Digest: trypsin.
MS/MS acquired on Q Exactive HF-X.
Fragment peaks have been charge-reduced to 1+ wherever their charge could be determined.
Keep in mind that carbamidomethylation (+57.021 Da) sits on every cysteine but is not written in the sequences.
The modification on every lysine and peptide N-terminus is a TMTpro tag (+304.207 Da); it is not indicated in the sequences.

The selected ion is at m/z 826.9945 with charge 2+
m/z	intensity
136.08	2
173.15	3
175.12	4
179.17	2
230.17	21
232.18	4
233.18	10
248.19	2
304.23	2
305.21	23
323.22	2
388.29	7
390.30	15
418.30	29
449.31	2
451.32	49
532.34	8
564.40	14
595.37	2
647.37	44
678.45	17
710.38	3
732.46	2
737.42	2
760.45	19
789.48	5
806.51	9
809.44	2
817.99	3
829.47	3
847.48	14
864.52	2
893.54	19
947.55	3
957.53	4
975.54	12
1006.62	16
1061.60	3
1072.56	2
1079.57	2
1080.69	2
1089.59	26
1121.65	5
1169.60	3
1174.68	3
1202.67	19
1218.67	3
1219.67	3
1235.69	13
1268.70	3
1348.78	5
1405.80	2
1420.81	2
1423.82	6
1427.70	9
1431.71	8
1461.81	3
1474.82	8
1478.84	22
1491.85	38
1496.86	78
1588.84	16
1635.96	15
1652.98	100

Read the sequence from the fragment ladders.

Since the precursor at m/z 826.9945 has charge 2+, its neutral mass is 1651.974 Da.

y ladder, starting at 19.018 for water plus a proton, read from the C-terminus:
y1 451.32: +432.30 = K(+304.21)
y2 564.40: +113.08 = L/I
y3 678.45: +114.05 = N
y4 806.51: +128.06 = Q
y5 893.54: +87.03 = S
y6 1006.62: +113.08 = L/I
y7 1121.65: +115.03 = D
y8 1235.69: +114.04 = N
The whole peptide (MH+) lies 417.29 above the last y ion, matching L/I with the terminal +304.21

The b ions, taken from the N-terminus, build up from a proton (1.007):
b1 418.30: +417.29 = L/I with the terminal +304.21
b2 532.34: +114.04 = N
b3 647.37: +115.03 = D
b4 760.45: +113.08 = L/I
b5 847.48: +87.03 = S
b6 975.54: +128.06 = Q
b7 1089.59: +114.05 = N
b8 1202.67: +113.08 = L/I
Subtracting water and the last b ion from MH+: 432.30 = K(+304.21)

The peptide comes out as INDLSQNIK, calculated mass 1651.975 Da. The steps do not tell L from I, so the letters chosen there are not shown by the ladders.

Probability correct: 99%
Fragment ions: [(305.21, "whole tag"), (390.30, "a(1)+"), (418.30, "b(1)+"), (451.32, "y(1)+"), (532.34, "b(2)+"), (564.40, "y(2)+"), (647.37, "b(3)+"), (678.45, "y(3)+"), (732.46, "a(4)+"), (760.45, "b(4)+"), (789.48, "y(4)-NH3+"), (806.51, "y(4)+"), (817.99, "precursor-H2O++"), (829.47, "b(5)-H2O+"), (847.48, "b(5)+"), (893.54, "y(5)+"), (947.55, "a(6)+"), (957.53, "b(6)-H2O+"), (975.54, "b(6)+"), (1006.62, "y(6)+"), (1061.60, "a(7)+"), (1072.56, "b(7)-NH3+"), (1089.59, "b(7)+"), (1121.65, "y(7)+"), (1174.68, "a(8)+"), (1202.67, "b(8)+"), (1218.67, "y(8)-NH3+"), (1219.67, "y(8)-NH3+ M+1"), (1235.69, "y(8)+"), (1652.98, "precursor+")]